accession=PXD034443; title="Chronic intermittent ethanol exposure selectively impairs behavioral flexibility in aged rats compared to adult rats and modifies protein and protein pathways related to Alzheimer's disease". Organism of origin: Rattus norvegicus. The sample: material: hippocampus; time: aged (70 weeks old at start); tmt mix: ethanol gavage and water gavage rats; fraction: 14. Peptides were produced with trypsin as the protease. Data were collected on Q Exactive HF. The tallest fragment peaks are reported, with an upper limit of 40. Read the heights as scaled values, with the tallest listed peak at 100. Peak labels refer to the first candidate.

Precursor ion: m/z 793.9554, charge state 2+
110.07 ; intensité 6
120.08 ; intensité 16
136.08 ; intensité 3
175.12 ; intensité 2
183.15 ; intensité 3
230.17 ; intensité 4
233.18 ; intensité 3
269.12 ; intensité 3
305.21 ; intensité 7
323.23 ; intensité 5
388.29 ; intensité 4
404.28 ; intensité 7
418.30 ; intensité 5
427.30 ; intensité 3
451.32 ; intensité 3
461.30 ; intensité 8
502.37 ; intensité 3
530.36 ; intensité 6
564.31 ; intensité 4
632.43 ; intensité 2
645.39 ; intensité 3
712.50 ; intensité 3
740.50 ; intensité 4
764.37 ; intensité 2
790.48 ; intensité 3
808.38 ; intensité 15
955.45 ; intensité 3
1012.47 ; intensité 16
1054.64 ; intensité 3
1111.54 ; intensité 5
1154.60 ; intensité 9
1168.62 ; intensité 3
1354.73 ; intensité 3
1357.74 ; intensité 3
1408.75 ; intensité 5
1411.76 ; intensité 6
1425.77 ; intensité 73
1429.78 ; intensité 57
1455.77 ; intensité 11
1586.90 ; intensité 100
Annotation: no ion series assigned
Putative IDs: no peptide assigned